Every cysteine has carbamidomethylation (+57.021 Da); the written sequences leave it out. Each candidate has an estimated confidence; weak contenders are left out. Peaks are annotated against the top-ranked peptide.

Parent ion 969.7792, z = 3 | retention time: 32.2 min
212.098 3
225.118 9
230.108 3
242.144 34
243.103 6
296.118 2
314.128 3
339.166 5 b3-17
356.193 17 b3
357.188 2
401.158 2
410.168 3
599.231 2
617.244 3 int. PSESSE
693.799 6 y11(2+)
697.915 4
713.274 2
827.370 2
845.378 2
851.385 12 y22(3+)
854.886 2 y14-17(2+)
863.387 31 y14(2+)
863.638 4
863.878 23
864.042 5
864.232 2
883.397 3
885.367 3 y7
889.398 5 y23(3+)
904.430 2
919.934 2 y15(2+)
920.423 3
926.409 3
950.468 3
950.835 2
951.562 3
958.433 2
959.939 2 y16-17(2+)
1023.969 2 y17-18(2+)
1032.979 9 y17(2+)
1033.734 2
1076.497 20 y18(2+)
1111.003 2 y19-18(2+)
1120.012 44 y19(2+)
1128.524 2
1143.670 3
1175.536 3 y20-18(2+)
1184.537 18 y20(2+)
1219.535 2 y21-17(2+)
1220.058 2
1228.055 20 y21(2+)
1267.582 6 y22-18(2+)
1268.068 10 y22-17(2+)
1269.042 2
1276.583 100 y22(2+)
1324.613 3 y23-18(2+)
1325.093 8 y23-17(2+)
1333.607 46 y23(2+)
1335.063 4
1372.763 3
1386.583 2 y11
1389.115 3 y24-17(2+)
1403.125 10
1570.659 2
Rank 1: LQNPSESSEPIPLESREEYMNGMNR (confidence 90%)
PTMs: none | Mass error: -0.6 ppm | Intensity explained: 70% | Bonds covered: 11 of 24 | Protein match: Alpha-S1-casein (CSN1S1, P47710) | Protein's organism: Homo sapiens | Order not fixed by the main ion series: L1-Q2, E9-P10, P12-E14, S15-E18, Y19-R25

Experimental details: The sample was taken from Homo sapiens. Proteins were proteolysed with trypsin. The technique used to fragment the peptides was HCD.